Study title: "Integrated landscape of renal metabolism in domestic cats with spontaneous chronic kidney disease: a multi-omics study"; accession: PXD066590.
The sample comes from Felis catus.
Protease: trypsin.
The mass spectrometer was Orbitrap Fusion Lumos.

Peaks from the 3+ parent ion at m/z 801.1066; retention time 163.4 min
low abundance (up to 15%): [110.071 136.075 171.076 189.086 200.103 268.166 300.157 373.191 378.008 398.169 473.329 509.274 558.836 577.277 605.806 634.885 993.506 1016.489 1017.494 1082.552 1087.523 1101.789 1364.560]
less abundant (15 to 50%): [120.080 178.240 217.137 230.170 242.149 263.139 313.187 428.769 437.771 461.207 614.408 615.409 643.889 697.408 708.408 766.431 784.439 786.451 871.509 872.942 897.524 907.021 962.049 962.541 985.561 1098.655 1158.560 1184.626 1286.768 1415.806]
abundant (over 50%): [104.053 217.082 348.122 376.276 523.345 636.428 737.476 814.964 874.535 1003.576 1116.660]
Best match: TDMIQALGGVEGILEHTLFK(tmt)
Chance of being right: 0.99
Bonds covered: 16 of 19
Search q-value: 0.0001
From protein: MPN domain-containing protein (PRPF8, A0ABI8AJX8)
Residues whose order the peaks leave open: T1-D2, G9-V10, G12-I13
Peak identities: y1 376.276, y2 523.345, y3 636.428, y4 737.476, y5 874.535, y5²⁺ 437.771, y6 1003.576, y7 1116.660, y7²⁺ 558.836, y9 1286.768, y9²⁺ 643.889, y10 1415.806, y10²⁺ 708.408, y12²⁺ 786.451, y13²⁺ 814.964, y14²⁺ 871.509, y15²⁺ 907.021, b2 217.082, b3 348.122, b4 461.207, y5-H2O²⁺ 428.769, y6-H2O 985.561, y7-H2O 1098.655, y9-H2O²⁺ 634.885, y16-H2O²⁺ 962.049, y16-NH3²⁺ 962.541, a2 189.086, internal QA 200.103, internal IQ 242.149, internal EGI 300.157, internal IQA 313.187, internal MIQ 373.191, immonium M 104.053, immonium H 110.071, immonium F 120.080, cleaved tag 230.170